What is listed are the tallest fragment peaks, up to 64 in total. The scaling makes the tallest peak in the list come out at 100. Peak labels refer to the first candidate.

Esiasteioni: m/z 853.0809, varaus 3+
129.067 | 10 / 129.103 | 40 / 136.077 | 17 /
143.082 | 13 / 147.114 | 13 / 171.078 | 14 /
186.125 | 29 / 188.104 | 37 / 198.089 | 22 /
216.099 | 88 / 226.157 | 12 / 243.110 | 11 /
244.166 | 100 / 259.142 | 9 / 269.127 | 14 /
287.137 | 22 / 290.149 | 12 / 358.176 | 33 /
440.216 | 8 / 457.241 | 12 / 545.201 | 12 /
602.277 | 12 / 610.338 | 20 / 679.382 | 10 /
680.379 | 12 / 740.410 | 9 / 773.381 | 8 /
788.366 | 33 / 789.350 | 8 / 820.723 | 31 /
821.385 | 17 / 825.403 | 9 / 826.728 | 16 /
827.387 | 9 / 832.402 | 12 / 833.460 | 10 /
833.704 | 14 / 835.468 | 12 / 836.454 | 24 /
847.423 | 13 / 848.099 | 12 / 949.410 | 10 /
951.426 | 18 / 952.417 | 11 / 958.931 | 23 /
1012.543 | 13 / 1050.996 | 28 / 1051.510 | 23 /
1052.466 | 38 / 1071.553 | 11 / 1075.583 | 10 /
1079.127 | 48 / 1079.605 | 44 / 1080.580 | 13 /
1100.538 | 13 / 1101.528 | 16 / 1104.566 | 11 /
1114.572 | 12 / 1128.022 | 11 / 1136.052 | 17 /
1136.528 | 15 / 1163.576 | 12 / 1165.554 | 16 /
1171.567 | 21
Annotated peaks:
- y1, 147.114
- y2, 244.166
- y5, 602.277
- y6, 788.366
- y7, 951.426
- y8, 1052.466
- y9, 1165.554
- y18 2+, 1050.996
- y19 2+, 1100.538
- y20 2+, 1136.052
- y21 2+, 1171.567
- b2, 216.099
- b3, 287.137
- b4, 358.176
- b5, 457.241
- b11, 1071.553
- y1-H2O, 129.103
- y2-H2O, 226.157
- b2-H2O, 198.089
- b3-H2O, 269.127
- b5-NH3, 440.216
- a2, 188.104
- a3, 259.142
- internal AA, 143.082
- internal GK, 186.125
- internal WQDD, 545.201
- imm. Y, 136.077
Leading candidate: NTAAVGKPQM[Oxidation]GGTYLTYWQDDPK
Estimated probability: 99%
Next best: n/a
PTMs: oxidation on M10
Elemental formula: C113H169N29O37S
Calculated monoisotopic mass: 2556.1955 Da
Share of listed intensity explained: 55%
Backbone bonds with an ion: 12 of 22
Measured neutral mass: 2556.221 Da

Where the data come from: The sample comes from Acididesulfobacillus acetoxydans. Sample conditions: strain: DSM 29876; material: cells; medium: anoxic basal medium with glycerol and yeast extract; time: mid-exponential phase; treatment: sulfate as electron acceptor (20 mM sulfate). Digested with trypsin. The measurements used Orbitrap Exploris 480 as the mass spectrometer and HCD for fragmentation.